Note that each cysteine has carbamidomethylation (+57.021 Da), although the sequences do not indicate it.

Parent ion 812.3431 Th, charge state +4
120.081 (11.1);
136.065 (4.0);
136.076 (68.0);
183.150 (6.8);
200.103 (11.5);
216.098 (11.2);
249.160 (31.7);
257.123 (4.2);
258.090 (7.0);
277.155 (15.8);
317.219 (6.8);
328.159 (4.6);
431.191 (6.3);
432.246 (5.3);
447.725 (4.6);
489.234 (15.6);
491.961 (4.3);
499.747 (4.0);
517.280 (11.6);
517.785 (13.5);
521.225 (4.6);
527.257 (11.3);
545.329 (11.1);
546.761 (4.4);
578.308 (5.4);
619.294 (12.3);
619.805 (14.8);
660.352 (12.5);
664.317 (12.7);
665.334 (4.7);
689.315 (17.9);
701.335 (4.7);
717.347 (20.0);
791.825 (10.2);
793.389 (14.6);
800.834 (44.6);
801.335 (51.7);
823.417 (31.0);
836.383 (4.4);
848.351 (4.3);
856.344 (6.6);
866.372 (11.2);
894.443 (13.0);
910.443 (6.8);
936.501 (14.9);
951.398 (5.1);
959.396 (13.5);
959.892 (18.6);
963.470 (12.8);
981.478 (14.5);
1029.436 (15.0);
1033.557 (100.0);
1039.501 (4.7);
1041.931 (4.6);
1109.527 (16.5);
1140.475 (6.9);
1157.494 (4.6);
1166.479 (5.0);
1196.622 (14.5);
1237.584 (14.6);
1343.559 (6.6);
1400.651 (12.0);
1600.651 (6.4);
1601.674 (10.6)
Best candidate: YLEDPAFDTNYSTEPCWQYSDHHENK [99%]
Mods: only the fixed ones
Formula: C143H192N36O50S
Monoisotopic mass: 3245.3309 Da
Precursor error: +3.8 ppm
Explained intensity: 43%
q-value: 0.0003
Protein's organism: Homo sapiens
Precursor neutral mass: 3245.343 Da
Residues the ladder does not order: Y1-L2, E3-D4, P5-A6, T9-Y11, S12-E14, P15-W17, S20-D21, H23-K26
Fragment annotation: 527.257: y4, 664.317: y5 +H, 866.372: y7 +SD, 1029.436: y8 +Y, 1157.494: y9 +Q, 1600.651: y12 +PCW, 800.834: y12²⁺, 959.396: y15²⁺ +STE, 277.155: b2 +YL, 521.225: b4 +ED, 689.315: b6 +PA, 836.383: b7 +F, 951.398: b8 +D, 1140.475: y9-NH3, 791.825: y12-H2O²⁺, 856.344: y13-H2O²⁺, 249.160: a2, 431.191: internal DPAF, 120.081: immonium F, 136.076: immonium Y, 801.335: y12²⁺ M+1, 959.892: y15²⁺ M+1
Further peaks fit a co-eluting peptide: AQQIHSQTSQQYPLYDLDLGK, charge 3, m/z 811.74; its peaks: 200.103: b2, 317.219: y3, 328.159: b3, 432.246: y4, 545.329: y5, 578.308: b5, 660.352: y6, 665.334: b6, 823.417: y7, 894.443: b8, 936.501: y8, 981.478: b9, 1033.557: y9, 1109.527: b10, 1196.622: y10, 1237.584: b11, 1400.651: b12

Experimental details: Sample: Homo sapiens. Experimental condition: strain: HepG2; material: cell lysate; extract: anti-Flag pull-down; time: 24 h after adenovirus. Digestion enzyme: trypsin. Setup: Orbitrap Fusion, HCD.